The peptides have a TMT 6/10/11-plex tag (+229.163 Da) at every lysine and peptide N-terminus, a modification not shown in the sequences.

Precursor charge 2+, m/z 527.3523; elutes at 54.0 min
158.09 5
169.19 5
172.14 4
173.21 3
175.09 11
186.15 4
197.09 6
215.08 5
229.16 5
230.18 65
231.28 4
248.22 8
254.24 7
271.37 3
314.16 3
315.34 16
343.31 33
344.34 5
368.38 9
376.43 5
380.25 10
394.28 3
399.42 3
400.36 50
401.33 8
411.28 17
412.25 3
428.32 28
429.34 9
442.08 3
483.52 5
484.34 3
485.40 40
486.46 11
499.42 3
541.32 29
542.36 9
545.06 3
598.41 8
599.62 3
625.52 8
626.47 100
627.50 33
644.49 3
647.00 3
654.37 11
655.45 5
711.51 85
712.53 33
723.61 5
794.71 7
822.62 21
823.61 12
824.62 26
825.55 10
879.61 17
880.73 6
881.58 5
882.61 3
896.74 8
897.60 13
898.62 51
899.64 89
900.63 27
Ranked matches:
1. LGILPVGR 99%
Mods: only the fixed ones
Chemical formula: C46[13C]4H89N12[15N]O11
Calculated mass: 1052.6909 Da
Matched intensity: 57%
Cleavages seen: 7 of 7
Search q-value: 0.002
Source protein: RNA-binding protein 27 (RBM27, Q9P2N5)
Residues: 936-943
Taxon: Homo sapiens
Neutral mass: 1052.690 Da
Order not shown by the fragments: none
Peak identities:
158.09 5 y1-NH3
169.19 5 unassigned
172.14 4 unassigned
173.21 3 unassigned
175.09 11 y1
186.15 4 unassigned
197.09 6 unassigned
215.08 5 unassigned
229.16 5 unassigned
230.18 65 unassigned
231.28 4 unassigned
248.22 8 unassigned
254.24 7 unassigned
271.37 3 y5²⁺
314.16 3 y3-NH3
315.34 16 a1
343.31 33 b1
344.34 5 unassigned
368.38 9 unassigned
376.43 5 unassigned
380.25 10 unassigned
394.28 3 unassigned
399.42 3 unassigned
400.36 50 b2
401.33 8 b2 iso1
411.28 17 y4-NH3
412.25 3 y4-NH3 iso1
428.32 28 y4
429.34 9 y4 iso1
442.08 3 unassigned
483.52 5 unassigned
484.34 3 unassigned
485.40 40 a3
486.46 11 unassigned
499.42 3 unassigned
541.32 29 y5
542.36 9 y5 iso1
545.06 3 unassigned
598.41 8 unassigned
599.62 3 unassigned
625.52 8 unassigned
626.47 100 b4
627.50 33 b4 iso1
644.49 3 unassigned
647.00 3 unassigned
654.37 11 y6
655.45 5 y6 iso1
711.51 85 y7
712.53 33 y7 iso1
723.61 5 b5
794.71 7 unassigned
822.62 21 b6
823.61 12 b6 iso1
824.62 26 unassigned
825.55 10 unassigned
879.61 17 b7
880.73 6 b7 iso1
881.58 5 unassigned
882.61 3 unassigned
896.74 8 unassigned
897.60 13 unassigned
898.62 51 unassigned
899.64 89 unassigned
900.63 27 unassigned

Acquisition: The sample material stems from Homo sapiens. Sample conditions: extract: KDM4C chromatin immunoprecipitation (RIME). Digestion of the proteins employed trypsin. Spectra were acquired by CID fragmentation; the instrument was LTQ Orbitrap Velos. Fragment tolerance: 0.5 m/z.